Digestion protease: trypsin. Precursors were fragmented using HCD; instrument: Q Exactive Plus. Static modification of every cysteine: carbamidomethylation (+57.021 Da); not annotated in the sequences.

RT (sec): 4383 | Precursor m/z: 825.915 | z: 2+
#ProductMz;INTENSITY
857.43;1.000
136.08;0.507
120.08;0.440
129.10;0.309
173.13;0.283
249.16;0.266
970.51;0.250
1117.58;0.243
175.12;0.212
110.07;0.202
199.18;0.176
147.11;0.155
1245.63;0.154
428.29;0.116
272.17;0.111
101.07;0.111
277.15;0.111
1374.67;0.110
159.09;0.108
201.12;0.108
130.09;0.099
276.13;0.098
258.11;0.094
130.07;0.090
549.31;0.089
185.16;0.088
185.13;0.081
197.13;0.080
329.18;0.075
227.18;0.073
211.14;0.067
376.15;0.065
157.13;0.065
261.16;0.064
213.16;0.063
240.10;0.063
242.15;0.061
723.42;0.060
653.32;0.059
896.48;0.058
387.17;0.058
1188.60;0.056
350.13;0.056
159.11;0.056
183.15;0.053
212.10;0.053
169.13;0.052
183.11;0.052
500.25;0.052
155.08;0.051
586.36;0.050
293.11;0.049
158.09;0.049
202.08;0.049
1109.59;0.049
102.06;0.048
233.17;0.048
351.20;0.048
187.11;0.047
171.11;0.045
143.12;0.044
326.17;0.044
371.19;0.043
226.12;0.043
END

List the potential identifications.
{"LYEGAFLPSSQWPR": "99%"}

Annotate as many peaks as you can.
immonium Q	101.07
immonium E	102.06
immonium F	120.08
immonium Y	136.08
y1-NH3	158.09
immonium W	159.09
y1	175.12
internal LP-CO	183.15
internal LP	211.14
internal FL-CO	233.17
internal EGA-H2O	240.10
a2	249.16
internal EGA	258.11
internal FL	261.16
y2	272.17
internal GAF	276.13
b2	277.15
internal YE	293.11
internal YEG	350.13
y7	857.43
y8	970.51
y9	1117.58
y11	1245.63

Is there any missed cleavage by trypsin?
No, none.

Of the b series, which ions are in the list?
b2.

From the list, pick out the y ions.
y1, y2, y7, y8, y9 and y11.

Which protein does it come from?
E1A-binding protein p400 (EP400, Q96L91), residues 989 to 1002.